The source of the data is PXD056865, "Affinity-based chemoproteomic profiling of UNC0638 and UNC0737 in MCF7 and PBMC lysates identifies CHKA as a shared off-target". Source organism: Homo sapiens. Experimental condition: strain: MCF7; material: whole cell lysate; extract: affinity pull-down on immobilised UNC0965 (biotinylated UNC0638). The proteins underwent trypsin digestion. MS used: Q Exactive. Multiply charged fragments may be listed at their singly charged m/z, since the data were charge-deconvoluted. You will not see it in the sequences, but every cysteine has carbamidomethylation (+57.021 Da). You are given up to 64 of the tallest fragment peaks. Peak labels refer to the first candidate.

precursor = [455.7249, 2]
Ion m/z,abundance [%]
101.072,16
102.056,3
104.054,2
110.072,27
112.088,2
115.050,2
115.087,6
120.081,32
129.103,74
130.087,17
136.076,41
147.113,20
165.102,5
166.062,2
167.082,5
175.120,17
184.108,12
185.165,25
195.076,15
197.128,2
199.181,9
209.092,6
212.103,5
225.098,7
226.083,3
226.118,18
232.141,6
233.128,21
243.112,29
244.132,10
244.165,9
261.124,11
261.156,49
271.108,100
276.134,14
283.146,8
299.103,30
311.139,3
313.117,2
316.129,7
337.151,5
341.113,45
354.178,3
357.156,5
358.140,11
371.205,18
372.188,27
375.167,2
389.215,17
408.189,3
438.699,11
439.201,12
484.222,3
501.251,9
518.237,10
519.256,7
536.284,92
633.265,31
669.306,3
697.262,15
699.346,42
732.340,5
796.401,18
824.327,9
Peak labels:
  147.113 y1+ +K
  261.156 y2+ +N
  389.215 y3+ +Q
  536.284 y4+ +F
  699.346 y5+ +Y
  796.401 y6+ +P
  212.103 b2+ +NP
  375.167 b3+ +Y
  129.103 y1-H2O+
  130.087 y1-NH3+
  244.132 y2-NH3+
  371.205 y3-H2O+
  372.188 y3-NH3+
  519.256 y4-NH3+
  195.076 b2-NH3+
  357.156 b3-H2O+
  358.140 b3-NH3+
  633.265 b5-NH3+
  184.108 a2+
  233.128 internal PY-CO
  261.124 internal PY
  276.134 internal FQ
  283.146 internal YF-CO
  311.139 internal YF
  408.189 internal PYF
  439.201 internal YFQ
  101.072 imm Q
  120.081 imm F
  136.076 imm Y
Potential peptides:
1. NPYFQNK 0.99
Modified residues: none | Formula: C42H59N11O12 | Calculated monoisotopic mass: 909.4345 Da | Error: +0.9 ppm | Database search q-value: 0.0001